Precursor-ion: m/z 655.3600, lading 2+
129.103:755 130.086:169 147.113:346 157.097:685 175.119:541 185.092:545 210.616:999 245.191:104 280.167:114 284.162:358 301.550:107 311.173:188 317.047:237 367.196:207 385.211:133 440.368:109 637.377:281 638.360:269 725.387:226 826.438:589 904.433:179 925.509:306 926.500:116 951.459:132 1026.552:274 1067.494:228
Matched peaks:
y(1)-H2O 129.10
y(1)-NH3 130.09
y(1) 147.11
a(2) 157.10
b(2) 185.09
b(3) 284.16
b(4)-H2O 367.20
b(4) 385.21
y(7) 725.39
y(8) 826.44
y(9) 925.51
b(10) 951.46
y(10) 1026.55
Proposed peptide: SPVTVTGHGDIVK - near certain, 99%
Molecular formula: C57H96N16O19; Monoisotopic mass: 1308.7038 Da; Precursor error: +1.3 ppm; Matched intensity: 58%; Bond coverage: 7 of 12; Protein: Oxaloacetate tautomerase YisK (yisK, O06724); Position in protein: 124-136; Protein's organism: Bacillus subtilis; Precursor neutral mass: 1308.705 Da

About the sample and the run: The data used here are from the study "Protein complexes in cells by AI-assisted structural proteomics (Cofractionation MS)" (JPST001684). Sample origin: Bacillus subtilis subsp. subtilis str. 168. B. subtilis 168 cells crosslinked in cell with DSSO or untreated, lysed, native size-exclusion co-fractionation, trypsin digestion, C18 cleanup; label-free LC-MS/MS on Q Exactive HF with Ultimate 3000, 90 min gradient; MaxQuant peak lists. enzyme=trypsin.